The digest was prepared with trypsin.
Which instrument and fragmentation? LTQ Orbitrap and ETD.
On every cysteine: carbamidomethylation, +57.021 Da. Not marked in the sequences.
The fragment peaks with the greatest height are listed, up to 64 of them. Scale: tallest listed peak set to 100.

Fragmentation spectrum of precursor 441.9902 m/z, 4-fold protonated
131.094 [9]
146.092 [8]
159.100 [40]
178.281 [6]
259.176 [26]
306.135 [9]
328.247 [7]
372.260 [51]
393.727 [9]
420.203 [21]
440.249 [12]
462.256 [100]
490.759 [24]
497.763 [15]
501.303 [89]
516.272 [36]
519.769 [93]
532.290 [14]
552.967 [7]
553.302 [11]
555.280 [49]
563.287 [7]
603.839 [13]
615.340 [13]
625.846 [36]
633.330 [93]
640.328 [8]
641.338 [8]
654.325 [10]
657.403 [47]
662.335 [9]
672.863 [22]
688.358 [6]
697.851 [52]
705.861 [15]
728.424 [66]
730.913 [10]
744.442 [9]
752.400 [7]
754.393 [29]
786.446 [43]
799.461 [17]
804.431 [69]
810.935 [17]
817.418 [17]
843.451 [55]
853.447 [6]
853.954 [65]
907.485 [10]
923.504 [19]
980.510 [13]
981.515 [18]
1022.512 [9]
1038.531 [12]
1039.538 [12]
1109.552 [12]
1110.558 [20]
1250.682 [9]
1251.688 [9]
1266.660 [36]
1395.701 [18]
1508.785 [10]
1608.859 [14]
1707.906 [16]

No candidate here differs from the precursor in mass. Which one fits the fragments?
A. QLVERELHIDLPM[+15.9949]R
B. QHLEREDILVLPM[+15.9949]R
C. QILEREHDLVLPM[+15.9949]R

C

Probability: 0.99
Peak labels:
mz,ion
146.092,c1
159.100,z1
259.176,c2
306.135,z2
372.260,c3
393.727,c6++
462.256,c7++
490.759,z8++
501.303,c4
516.272,z4
519.769,c8++
532.290,y4
555.280,z9++
615.340,z5
625.846,c10++
633.330,z10++
657.403,c5
697.851,z11++
728.424,z6
730.913,c12++
744.442,y6
754.393,z12++
786.446,c6
804.431,c13++
810.935,z13++
843.451,z7
923.504,c7
980.510,z8
981.515,z8+H
1038.531,c8
1039.538,c8 13C
1109.552,z9
1110.558,z9+H
1250.682,c10
1251.688,c10 13C
1266.660,z10+H
1395.701,z11+H
1508.785,z12+H